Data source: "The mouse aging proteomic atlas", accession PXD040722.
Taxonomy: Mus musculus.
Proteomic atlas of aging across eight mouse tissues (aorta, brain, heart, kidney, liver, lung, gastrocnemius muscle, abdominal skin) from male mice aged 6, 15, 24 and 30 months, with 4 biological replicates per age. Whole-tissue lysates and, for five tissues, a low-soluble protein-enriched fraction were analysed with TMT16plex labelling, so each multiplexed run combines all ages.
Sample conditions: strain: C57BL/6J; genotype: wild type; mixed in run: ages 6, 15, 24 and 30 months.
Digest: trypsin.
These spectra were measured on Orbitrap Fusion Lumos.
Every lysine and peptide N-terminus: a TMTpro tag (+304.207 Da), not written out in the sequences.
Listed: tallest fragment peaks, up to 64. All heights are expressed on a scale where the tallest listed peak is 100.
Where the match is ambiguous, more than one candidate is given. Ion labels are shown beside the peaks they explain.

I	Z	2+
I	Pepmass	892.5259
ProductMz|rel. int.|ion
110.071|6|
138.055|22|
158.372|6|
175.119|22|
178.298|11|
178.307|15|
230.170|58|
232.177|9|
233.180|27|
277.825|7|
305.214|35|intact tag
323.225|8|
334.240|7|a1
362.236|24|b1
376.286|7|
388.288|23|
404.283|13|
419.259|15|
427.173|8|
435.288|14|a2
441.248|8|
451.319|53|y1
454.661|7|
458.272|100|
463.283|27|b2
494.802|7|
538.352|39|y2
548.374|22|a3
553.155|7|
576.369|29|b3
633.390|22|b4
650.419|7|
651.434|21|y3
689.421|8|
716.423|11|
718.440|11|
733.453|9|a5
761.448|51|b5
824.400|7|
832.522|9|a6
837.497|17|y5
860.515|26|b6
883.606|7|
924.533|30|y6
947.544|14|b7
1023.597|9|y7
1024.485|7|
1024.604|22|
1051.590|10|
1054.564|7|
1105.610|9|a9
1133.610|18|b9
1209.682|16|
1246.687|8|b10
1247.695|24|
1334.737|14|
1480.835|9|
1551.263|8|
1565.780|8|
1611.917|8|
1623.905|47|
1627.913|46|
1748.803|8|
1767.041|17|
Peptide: GTLGQVSGELSK [99%]
Monoisotopic mass: 1783.0337 Da | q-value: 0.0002 | Source protein: Histone-lysine N-methyltransferase SETDB1 (Setdb1, O88974) | Residues: 183-194 | Organism: Mus musculus | Observed mass: 1783.037 Da | Order taken from the database: G8-E9